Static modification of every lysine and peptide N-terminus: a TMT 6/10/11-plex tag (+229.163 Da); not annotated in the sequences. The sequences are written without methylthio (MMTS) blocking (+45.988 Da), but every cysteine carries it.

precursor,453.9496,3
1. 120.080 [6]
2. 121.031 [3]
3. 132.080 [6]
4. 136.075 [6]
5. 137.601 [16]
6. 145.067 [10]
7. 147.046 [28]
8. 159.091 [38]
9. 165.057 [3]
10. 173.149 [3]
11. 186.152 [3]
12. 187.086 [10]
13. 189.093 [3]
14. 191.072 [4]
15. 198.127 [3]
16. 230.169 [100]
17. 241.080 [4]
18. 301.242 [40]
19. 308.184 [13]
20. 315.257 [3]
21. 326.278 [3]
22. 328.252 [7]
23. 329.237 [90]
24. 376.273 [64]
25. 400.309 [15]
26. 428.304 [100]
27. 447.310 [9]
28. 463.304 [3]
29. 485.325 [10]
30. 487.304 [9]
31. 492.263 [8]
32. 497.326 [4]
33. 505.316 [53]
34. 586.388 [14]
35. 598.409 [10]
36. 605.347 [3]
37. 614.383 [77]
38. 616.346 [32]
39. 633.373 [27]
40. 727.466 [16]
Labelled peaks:
imm. W	159.091
tag ion	230.169
a1	301.242
y3-18^2	308.184
b1	329.237
y1	376.273
a2	400.309
b2	428.304
y2-18	487.304
y2	505.316
a3	586.388
b3	614.383
y3-17	616.346
y3	633.373
b4	727.466
Putative peptide: VVWLQEK
Confidence: 98%
Other contenders: none
Chemical formula: C59[13C]8H108N12[15N]2O15
Monoisotopic mass: 1358.8328 Da
Error: -4.3 ppm
Explained intensity: 81%
Bonds covered: 6 of 6
Precursor neutral mass: 1358.827 Da

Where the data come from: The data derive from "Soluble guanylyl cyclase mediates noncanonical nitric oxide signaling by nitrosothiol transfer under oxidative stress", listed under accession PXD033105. Species listed for the study: Mus musculus and Rattus norvegicus. Proteins digested with trypsin, TMT 10-plex labelled, pooled, high-pH RP fractionated; biotinylated (formerly S-nitrosated) peptides enriched by avidin affinity; nano-LC C18 on Orbitrap, data-dependent CID MS/MS. Cleaved with trypsin. Instrument = Q Exactive HF.